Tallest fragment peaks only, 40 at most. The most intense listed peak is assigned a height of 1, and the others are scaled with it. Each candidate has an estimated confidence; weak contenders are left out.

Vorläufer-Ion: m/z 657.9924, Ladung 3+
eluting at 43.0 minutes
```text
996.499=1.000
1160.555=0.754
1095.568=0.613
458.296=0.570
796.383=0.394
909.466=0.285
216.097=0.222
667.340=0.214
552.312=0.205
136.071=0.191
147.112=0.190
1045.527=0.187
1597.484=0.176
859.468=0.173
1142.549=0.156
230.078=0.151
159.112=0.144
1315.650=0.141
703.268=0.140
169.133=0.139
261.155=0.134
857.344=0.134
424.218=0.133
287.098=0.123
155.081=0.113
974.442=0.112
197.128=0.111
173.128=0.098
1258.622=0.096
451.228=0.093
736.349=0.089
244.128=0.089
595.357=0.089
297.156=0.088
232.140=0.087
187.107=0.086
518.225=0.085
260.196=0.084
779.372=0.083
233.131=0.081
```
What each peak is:
  996.499 y8
  1095.568 y9
  796.383 y6
  909.466 y7
  216.097 SQ internal
  667.340 y5
  552.312 y4
  147.112 y1
  230.078 ND internal
  159.112 a2
  1315.650 y11
  261.155 y2
  424.218 y3
  287.098 NDG internal
  1258.622 y10
  244.128 y2-NH3
  297.156 b3-H2O
  187.107 b2
Putative peptide: VSQLNDGYVSIEDKYNK
ID confidence: 0.99
Formula: C86H134N22O31
Calculated monoisotopic mass: 1970.9585 Da
Precursor error: -1.6 ppm
Intensity explained: 54%
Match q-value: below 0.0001
Neutral mass: 1970.955 Da
Stretches of unproven order: V1-S2, Q3-D6

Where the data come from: Source species: Schistosoma mansoni. Sample conditions: material: esophageal fragment of adult worm; time: adult, 45 days after mouse infection. Digested with trypsin. What were the spectra measured on? Q Exactive HF.